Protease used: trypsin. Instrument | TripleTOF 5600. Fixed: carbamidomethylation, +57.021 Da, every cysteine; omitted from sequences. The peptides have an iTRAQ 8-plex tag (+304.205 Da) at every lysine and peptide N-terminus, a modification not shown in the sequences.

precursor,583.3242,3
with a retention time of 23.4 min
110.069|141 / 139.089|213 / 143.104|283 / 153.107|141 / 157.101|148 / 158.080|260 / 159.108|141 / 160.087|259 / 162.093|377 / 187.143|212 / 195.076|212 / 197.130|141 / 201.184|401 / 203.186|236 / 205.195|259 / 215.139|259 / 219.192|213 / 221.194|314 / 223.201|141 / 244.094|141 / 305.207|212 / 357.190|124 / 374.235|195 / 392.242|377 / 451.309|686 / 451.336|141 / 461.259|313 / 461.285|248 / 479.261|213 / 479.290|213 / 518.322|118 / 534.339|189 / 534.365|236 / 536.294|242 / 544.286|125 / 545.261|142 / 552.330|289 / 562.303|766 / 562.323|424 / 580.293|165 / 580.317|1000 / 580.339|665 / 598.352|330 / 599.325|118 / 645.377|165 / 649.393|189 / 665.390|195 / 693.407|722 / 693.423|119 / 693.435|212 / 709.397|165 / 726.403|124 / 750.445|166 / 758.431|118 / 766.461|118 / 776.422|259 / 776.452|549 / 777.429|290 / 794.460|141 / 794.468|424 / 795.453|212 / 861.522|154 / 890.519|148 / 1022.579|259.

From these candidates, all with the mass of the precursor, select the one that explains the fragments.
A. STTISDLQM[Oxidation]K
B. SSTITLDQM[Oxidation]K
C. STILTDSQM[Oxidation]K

B, peptide SSTITLDQM[Oxidation]K. The number of matched b and y ions is 6 for A, 8 for B and 5 for C.

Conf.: confident
Fragment assignments: 580.317 [b3], 693.407 [b4], 451.309 [y1], 580.339 [y2-H2O], 776.452 [b5-H2O], 562.323 [b3-H2O], 392.242 [b1], 598.352 [y2], 461.259 [b2-H2O], 552.330 [a3], 1022.579 [b7], 709.397 [y3-NH3], 890.519 [y5-CH4SO], 794.460 [b5], 726.403 [y3], 766.461 [a5]